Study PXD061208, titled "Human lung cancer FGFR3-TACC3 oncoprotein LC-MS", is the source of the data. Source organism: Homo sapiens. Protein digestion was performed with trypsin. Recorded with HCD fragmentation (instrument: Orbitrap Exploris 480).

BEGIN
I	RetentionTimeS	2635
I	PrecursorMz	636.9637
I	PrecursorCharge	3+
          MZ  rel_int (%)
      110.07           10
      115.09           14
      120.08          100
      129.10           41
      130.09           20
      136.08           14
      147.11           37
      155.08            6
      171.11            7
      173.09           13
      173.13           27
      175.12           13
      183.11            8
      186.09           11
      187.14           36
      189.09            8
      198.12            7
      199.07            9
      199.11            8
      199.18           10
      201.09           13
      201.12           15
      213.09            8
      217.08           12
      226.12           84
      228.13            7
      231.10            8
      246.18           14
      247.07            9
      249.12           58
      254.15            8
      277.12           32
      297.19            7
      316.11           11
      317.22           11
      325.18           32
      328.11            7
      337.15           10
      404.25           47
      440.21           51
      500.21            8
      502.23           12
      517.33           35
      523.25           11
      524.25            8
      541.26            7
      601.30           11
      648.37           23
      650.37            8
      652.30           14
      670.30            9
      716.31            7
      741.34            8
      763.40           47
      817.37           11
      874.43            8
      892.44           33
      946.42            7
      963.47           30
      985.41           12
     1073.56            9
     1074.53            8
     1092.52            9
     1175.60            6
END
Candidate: FEPQVDTEAEDMISAVK
Estimated probability: 99%
Calculated monoisotopic mass: 1907.8823 Da
Share of listed intensity explained: 79%
Bonds covered: 13 of 16
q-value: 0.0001
Protein: Tyrosine-protein kinase BAZ1B (BAZ1B, Q9UIG0)
Residues: 827-843
Neutral mass: 1907.869 Da
Residues the ladder does not order: F1-E2, P3-Q4, D6-T7
Fragment annotation:
- y1, 147.11
- y2, 246.18
- y3, 317.22
- y4, 404.25
- y5, 517.33
- y6, 648.37
- y7, 763.40
- y8, 892.44
- y9, 963.47
- y10, 1092.52
- b2, 277.12
- b4, 502.23
- b5, 601.30
- b7, 817.37
- b8, 946.42
- y1-H2O, 129.10
- y1-NH3, 130.09
- y8-H2O, 874.43
- a2, 249.12
- int AV, 171.11
- int EA-CO, 173.09
- int IS-CO, 173.13
- int IS-H2O, 183.11
- int DT-CO, 189.09
- int PQ-CO, 198.12
- int DT-H2O, 199.07
- int EA, 201.09
- int IS, 201.12
- int TE-H2O, 213.09
- int DT, 217.08
- int PQ, 226.12
- int QV, 228.13
- int TE, 231.10
- int DM, 247.07
- int AED, 316.11
- int PQV, 325.18
- int PQVD, 440.21
- int PQVDT, 541.26
- int PQVDTE, 670.30
- immonium F, 120.08